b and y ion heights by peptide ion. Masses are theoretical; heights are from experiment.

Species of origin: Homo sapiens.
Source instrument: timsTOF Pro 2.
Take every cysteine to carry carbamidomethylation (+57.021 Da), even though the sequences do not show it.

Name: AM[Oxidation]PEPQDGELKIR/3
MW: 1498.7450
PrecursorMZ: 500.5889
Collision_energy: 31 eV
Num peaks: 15
288.203 52 y2
416.298 47 y3
445.175 30 b4
479.769 51 y8++
528.296 100 y9++
529.382 40 y4
592.817 26 y10++
641.344 30 y11++
658.425 33 y5
715.446 30 y6
830.473 34 y7
958.532 23 y8
971.378 15 b9
1055.584 43 y9
1184.627 15 y10

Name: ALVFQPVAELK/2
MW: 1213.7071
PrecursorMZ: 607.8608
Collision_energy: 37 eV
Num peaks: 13
260.197 12 y2
284.197 11 b3
389.239 11 y3
431.265 5 b4
460.277 14 y4
559.324 2 b5
559.345 5 y5
656.377 29 b6
656.398 100 y6
784.456 23 y7
931.525 35 y8
1030.593 16 y9
1143.677 6 y10

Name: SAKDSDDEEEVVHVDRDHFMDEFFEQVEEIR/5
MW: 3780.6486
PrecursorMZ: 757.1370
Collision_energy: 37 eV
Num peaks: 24
387.211 45 y6++
402.198 18 b4
417.246 25 y3
489.188 29 b9++
546.288 100 y4
553.710 38 b10++
604.257 28 b6
645.357 58 y5
719.284 4 b7
721.307 45 b13++
770.842 30 b14++
773.415 53 y6
848.327 29 b8
902.458 20 y7
963.919 20 b17++
977.369 16 b9
1049.526 17 y8
1106.412 33 b10
1196.595 27 y9
1205.480 17 b11
1229.017 40 b21++
1367.072 9 b23++
1440.606 25 b24++
1505.128 24 b25++

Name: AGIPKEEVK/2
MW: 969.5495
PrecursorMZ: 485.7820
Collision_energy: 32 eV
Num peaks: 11
246.181 28 y2
339.203 25 b4
375.224 26 y3
467.298 22 b5
504.266 42 y4
632.361 33 y5
725.383 22 b7
729.414 100 y6
824.451 35 b8
842.498 20 y7
899.520 4 y8

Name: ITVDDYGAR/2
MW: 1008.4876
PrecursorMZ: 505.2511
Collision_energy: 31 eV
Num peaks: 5
466.241 62 y4
581.268 33 y5
696.295 92 y6
795.363 62 y7
896.411 100 y8

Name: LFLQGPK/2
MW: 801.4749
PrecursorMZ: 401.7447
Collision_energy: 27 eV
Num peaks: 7
244.166 17 y2
261.160 18 b2
301.187 24 y3
429.246 22 y4
502.302 11 b4
542.330 100 y5
689.398 60 y6

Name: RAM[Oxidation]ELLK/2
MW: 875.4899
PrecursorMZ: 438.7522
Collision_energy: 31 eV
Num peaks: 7
260.197 64 y2
373.281 42 y3
375.181 51 b3
502.324 39 y4
504.223 78 b4
617.308 100 b5
730.392 76 b6

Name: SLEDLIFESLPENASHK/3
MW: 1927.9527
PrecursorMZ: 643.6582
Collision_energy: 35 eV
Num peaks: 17
391.693 9 y7++
445.193 26 b4
556.273 32 y10++
556.284 22 y5
558.277 12 b5
629.807 39 y11++
671.361 20 b6
685.326 13 y6
742.891 35 y13++
782.379 100 y7
800.404 48 y14++
864.926 40 y15++
895.463 29 y8
947.472 4 b8
982.495 14 y9
1111.538 34 y10
1258.606 17 y11